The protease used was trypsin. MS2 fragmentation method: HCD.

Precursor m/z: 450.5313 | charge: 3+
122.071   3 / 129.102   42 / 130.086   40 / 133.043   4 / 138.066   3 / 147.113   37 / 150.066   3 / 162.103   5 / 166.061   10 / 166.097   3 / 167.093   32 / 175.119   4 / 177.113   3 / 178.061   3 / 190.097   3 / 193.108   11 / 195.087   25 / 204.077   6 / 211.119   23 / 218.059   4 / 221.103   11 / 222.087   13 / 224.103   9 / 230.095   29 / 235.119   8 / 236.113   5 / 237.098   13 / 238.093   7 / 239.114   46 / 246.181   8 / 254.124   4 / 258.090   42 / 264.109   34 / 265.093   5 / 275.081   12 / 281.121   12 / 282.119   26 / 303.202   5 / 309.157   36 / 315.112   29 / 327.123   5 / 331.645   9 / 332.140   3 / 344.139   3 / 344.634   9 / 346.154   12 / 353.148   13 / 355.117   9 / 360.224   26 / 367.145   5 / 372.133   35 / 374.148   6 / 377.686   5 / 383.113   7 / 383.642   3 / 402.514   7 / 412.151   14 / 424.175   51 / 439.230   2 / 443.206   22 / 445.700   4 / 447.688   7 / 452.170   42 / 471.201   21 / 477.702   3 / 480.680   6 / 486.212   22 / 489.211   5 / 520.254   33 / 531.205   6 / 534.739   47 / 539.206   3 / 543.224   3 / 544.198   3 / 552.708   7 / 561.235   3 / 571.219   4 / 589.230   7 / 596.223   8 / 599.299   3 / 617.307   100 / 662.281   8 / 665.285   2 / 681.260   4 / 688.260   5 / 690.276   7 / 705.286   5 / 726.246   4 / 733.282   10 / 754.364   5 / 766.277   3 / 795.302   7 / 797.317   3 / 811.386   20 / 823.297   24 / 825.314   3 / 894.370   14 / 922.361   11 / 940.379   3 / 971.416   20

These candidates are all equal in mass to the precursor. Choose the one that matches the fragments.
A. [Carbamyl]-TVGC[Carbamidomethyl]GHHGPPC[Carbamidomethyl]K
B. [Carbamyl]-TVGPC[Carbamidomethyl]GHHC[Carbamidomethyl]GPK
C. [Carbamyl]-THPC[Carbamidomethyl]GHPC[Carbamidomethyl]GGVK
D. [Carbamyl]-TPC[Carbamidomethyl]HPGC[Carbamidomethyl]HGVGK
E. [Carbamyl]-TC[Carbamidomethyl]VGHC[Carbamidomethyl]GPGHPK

C = [Carbamyl]-THPC[Carbamidomethyl]GHPC[Carbamidomethyl]GGVK.

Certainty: 0.99
Identified fragments: 129.102 (y1-H2O); 130.086 (y1-NH3); 133.043 (immonium C(cam)); 147.113 (y1); 246.181 (y2); 254.124 (a2); 264.109 (b2-H2O); 275.081 (int. C[Carbamidomethyl]GG); 282.119 (b2); 303.202 (y3); 309.157 (y6++); 315.112 (int. PC[Carbamidomethyl]G); 355.117 (int. C[Carbamidomethyl]GH); 360.224 (y4); 367.145 (b6++); 372.133 (int. PC[Carbamidomethyl]GG); 374.148 (int. C[Carbamidomethyl]GGV); 377.686 (y7++); 402.514 (y11+++); 452.170 (int. HPC[Carbamidomethyl]G); 471.201 (int. PC[Carbamidomethyl]GGV); 477.702 (y9-NH3++); 486.212 (y9++); 520.254 (y5); 534.739 (y10++); 539.206 (b4); 552.708 (b10++); 596.223 (b5); 617.307 (y6); 705.286 (a6); 733.282 (b6); 754.364 (y7); 811.386 (y8); 971.416 (y9)